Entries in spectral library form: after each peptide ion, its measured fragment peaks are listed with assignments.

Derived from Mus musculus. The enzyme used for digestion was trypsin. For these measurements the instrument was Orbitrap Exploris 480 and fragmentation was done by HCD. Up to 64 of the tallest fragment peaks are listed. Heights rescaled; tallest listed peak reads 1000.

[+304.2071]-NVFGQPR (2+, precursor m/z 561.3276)
(120.0816 155) [immonium F]
(136.0766 35)
(140.0828 28)
(147.0896 20)
(156.0778 249)
(158.0934 69) [y1-NH3]
(175.1201 166) [y1]
(212.1409 32)
(230.1718 60)
(233.1818 33)
(240.0997 28)
(255.1471 279) [y2-NH3]
(269.1265 34)
(269.1627 49)
(272.1738 155) [y2]
(293.1558 20)
(294.1591 48)
(304.1637 119)
(305.2162 76) [tag ion]
(365.1960 24)
(366.1797 39)
(379.2491 36)
(383.2061 20) [y3-NH3]
(396.2433 25)
(416.2320 28)
(419.2600 94) [b1]
(420.7613 20)
(423.2020 35)
(451.3223 55)
(452.2867 28)
(457.2542 38) [y4]
(490.3341 40) [a2]
(518.3301 138) [b2]
(523.3234 26)
(526.2292 30)
(543.2557 144)
(544.2386 66)
(552.8146 25) [precursor-NH3(2+)]
(604.3237 72) [y5]
(665.3986 71) [b3]
(690.3440 19)
(703.3929 59) [y6]
(722.4209 77) [b4]
(739.4479 38)
(800.4113 33)
(817.4376 36)
(822.4871 36) [a5]
(850.4816 65) [b5]
(889.4741 36)
(892.4840 30)
(927.4576 19)
(942.4894 28)
(943.4827 91)
(944.4838 117)
(949.5040 25)
(959.5123 223)
(960.5100 616)
(961.5094 1000)
(966.5268 157)
(967.5261 167)
(987.5100 26)
(988.5086 29)
(989.5053 51)
(991.5098 43)
ID confidence: 99%

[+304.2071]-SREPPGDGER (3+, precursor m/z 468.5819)
(120.0816 108)
(123.1177 76)
(136.0766 92)
(141.1033 60)
(146.1185 280)
(147.1137 62)
(155.0825 60) [internal-PG]
(156.0778 109)
(158.0934 196) [y1-NH3]
(159.0775 81) [internal-GE-CO]
(175.1201 678) [y1]
(187.0725 64) [internal-GE]
(201.1247 159)
(218.9751 88)
(234.1604 177)
(269.1264 91)
(270.1104 66) [internal-PGD]
(274.6800 246) [b2(2+)]
(277.0337 63)
(287.6844 89)
(305.2166 128) [tag ion]
(315.6475 64) [y6(2+)]
(325.2040 345)
(326.1482 99)
(337.1879 112)
(339.2021 164) [b3(2+)]
(344.1594 68) [y3-NH3]
(346.2250 60)
(361.1854 1000) [y3]
(364.1744 120) [y7(2+)]
(367.1636 70) [internal-PPGD]
(373.0244 133)
(388.2895 71)
(392.2489 65) [b1]
(409.2756 61)
(451.3231 262)
(476.2136 67) [y4]
(488.2627 80)
(489.2609 83)
(522.2799 261) [b7(2+)]
(531.3253 130) [b2-NH3]
(533.2350 185) [y5]
(548.3770 142)
(550.7903 63) [b8(2+)]
(570.2555 65)
(601.3145 113)
(613.2878 78)
(613.7894 175)
(615.3162 60) [b9(2+)]
(621.3016 176)
(621.8002 510)
(622.2997 775)
(630.2881 552) [y6]
(632.3734 62)
(635.7993 79)
(636.2986 84)
(636.8006 85)
(660.3680 293) [b3-NH3]
(709.3306 115) [y7-H2O]
(727.3416 666) [y7]
(838.3769 66) [y8-H2O]
(856.3872 121) [y8]
(882.4140 120)
(883.4138 181)
ID confidence: 99%

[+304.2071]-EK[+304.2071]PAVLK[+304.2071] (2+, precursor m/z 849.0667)
(173.1507 32)
(230.1718 374)
(233.1818 83)
(305.2161 231) [tag ion]
(388.2903 174)
(406.2650 56) [a1]
(434.2595 230) [b1]
(451.3229 376) [y1]
(517.8324 54) [b4(2+)]
(553.3692 37)
(564.4076 312) [y2]
(567.3661 75) [b5(2+)]
(601.4034 39) [internal-K[+304.2071]PA]
(632.4402 85) [y6(2+)]
(647.4086 43)
(663.4763 121) [y3]
(696.9628 67)
(700.4702 35) [internal-K[+304.2071]PAV]
(709.4357 36)
(710.4410 44)
(711.4460 56)
(712.4457 68)
(734.5171 52) [y4]
(734.9847 36)
(760.4917 35)
(813.5566 46)
(831.5678 705) [y5]
(838.5696 201) [a2]
(840.0599 35) [precursor-H2O(2+)]
(865.5655 42)
(866.5651 670) [b2]
(880.5342 32)
(976.5966 34)
(977.6005 40)
(978.6024 43)
(1006.6619 61) [a4]
(1034.6556 210) [b4]
(1085.6753 34)
(1090.6846 36)
(1091.6829 55)
(1102.7361 35)
(1105.7305 126) [a5]
(1108.7571 52)
(1109.7583 61)
(1133.7250 360) [b5]
(1232.7782 35)
(1246.8107 231) [b6]
(1263.8752 121) [y6]
(1303.8116 32)
(1311.8354 42)
(1312.8414 46)
(1313.8430 47)
(1386.8828 39)
(1392.9150 73)
(1465.9561 32)
(1467.9617 189)
(1523.9968 58)
(1524.9849 62)
(1535.0048 111)
(1535.9939 396)
(1536.9910 516)
(1539.9998 484)
(1541.0028 675)
(1542.0068 1000)
ID confidence: 99%

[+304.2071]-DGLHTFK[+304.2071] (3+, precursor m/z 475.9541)
(120.0816 146) [immonium F]
(136.0766 291)
(140.0827 37)
(156.0779 62)
(173.1297 35)
(175.1203 154)
(195.0890 36)
(211.1206 36) [internal-HT-CO]
(221.1050 64) [internal-HT-H2O]
(221.1301 71)
(230.1720 87)
(233.1822 74)
(239.1160 69) [internal-HT]
(255.1475 85)
(272.1740 59)
(300.6779 50)
(305.2158 131) [tag ion]
(308.6931 180)
(313.6859 41)
(322.6904 125)
(348.2589 50)
(350.2118 85)
(364.2095 166) [b4(2+)]
(376.2538 126)
(377.2579 204)
(388.2908 81)
(391.7313 66)
(405.7296 68) [b5-H2O(2+)]
(406.2654 68)
(409.7495 89) [y4-H2O(2+)]
(414.7340 100) [b5(2+)]
(419.2592 47)
(420.2444 188) [b1]
(432.7336 41)
(448.3317 64)
(451.3232 436) [y1]
(465.2664 50)
(469.9507 69) [precursor-H2O(3+)]
(479.3182 41)
(489.3028 95)
(507.3138 302)
(518.3296 85)
(562.3569 604) [a3]
(566.3313 83)
(590.3521 1000) [b3]
(598.3936 427) [y2]
(623.8521 60)
(624.3524 93)
(631.4149 83)
(632.8591 40)
(633.3589 76)
(644.3748 121)
(657.3525 35)
(679.4156 48)
(699.4430 317) [y3]
(727.4104 82) [b4]
(789.4421 121)
(789.4822 75)
(790.4437 222)
(792.4520 139)
(794.4576 97)
(796.4601 78)
(836.5008 35) [y4]
(1088.5569 39)
ID confidence: 98%

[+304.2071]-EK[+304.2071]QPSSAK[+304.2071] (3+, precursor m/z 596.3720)
(136.0766 151)
(155.0825 425)
(226.1203 70)
(226.1563 106)
(230.1719 326)
(232.1785 96)
(233.1820 169)
(254.1518 287)
(305.2157 255) [tag ion]
(388.2900 264)
(389.2200 84)
(433.7861 93) [b2(2+)]
(434.2600 171) [b1]
(451.3229 252) [y1]
(461.3074 210)
(483.8187 195)
(497.8159 327) [b3(2+)]
(498.2952 245)
(522.3614 175) [y2]
(529.3060 115)
(534.3602 88)
(569.3690 151)
(589.8595 71) [b5(2+)]
(590.3651 78) [precursor-H2O(3+)]
(609.3940 189) [y3]
(633.3429 95)
(633.3766 87) [b6(2+)]
(675.4520 123)
(677.4265 98) [y7(2+)]
(696.4251 161) [y4]
(741.9478 66)
(776.5032 150)
(779.4708 103)
(793.4793 1000) [y5]
(804.9786 79)
(805.4705 83)
(811.4690 67)
(812.9915 122)
(813.4865 502)
(813.9847 731)
(816.4932 464)
(832.4968 64)
(833.4885 113)
(834.4869 176)
(837.4988 87)
(839.5057 160)
(866.5661 75) [b2]
(904.5115 110) [y6-NH3]
(939.5635 140)
(994.6232 120) [b3]
(1030.5725 115)
(1031.5684 227)
(1034.5876 120)
(1035.5891 142)
(1037.5945 149)
(1448.8079 63)
(1462.8370 74)
(1464.8240 317)
(1466.8226 414)
(1470.8405 148)
(1472.8451 118)
(1474.8512 171)
(1476.8612 322)
(1478.8616 194)
ID confidence: 99%